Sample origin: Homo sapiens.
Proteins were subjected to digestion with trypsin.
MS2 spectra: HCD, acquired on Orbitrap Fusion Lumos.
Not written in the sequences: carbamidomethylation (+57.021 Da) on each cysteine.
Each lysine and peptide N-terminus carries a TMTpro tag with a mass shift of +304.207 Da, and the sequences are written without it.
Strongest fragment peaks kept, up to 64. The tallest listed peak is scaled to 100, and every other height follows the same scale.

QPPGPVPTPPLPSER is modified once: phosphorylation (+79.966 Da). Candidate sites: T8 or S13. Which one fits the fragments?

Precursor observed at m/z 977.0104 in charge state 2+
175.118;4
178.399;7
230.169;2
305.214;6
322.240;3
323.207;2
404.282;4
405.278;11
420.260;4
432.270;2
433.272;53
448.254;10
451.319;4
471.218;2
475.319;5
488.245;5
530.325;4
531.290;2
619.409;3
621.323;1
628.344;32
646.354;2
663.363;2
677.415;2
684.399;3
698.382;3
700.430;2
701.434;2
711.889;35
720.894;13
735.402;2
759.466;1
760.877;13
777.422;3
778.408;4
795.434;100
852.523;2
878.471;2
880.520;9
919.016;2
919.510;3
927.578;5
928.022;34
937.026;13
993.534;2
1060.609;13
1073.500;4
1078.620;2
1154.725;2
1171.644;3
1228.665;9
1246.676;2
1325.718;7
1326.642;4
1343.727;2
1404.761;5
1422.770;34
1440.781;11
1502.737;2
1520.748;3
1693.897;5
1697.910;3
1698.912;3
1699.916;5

Ion evidence (y(4) at 488.245, y(6) at 698.382 and y(7) at 795.434) fits T8, not S13. The site is T8, and the peptide is written QPPGPVPT[Phospho]PPLPSER.

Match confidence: 99%
Identified fragments: y(1) (175.118) | cleaved tag (305.214) | a(1) (405.278) | b(1) (433.272) | PPGPV internal (448.254) | y(4)-NH3 (471.218) | y(4) (488.245) | b(2) (530.325) | PPLPSE internal (621.323) | y(13)-H3PO4++ (663.363) | b(4) (684.399) | y(6) (698.382) | y(14)-H3PO4++ (711.889) | y(14)++ (760.877) | y(7)-H2O (777.422) | y(7)-NH3 (778.408) | y(7) (795.434) | a(6) (852.523) | y(8)-H3PO4 (878.471) | b(6) (880.520) | parent-H3PO4++ (928.022) | b(8)-H3PO4 (1060.609) | y(9) (1073.500) | y(11)-H3PO4 (1171.644) | y(12)-H3PO4 (1228.665) | y(13)-H3PO4 (1325.718) | y(12) (1326.642) | y(14)-H3PO4 (1422.770) | y(14)-H2O (1502.737) | y(14) (1520.748)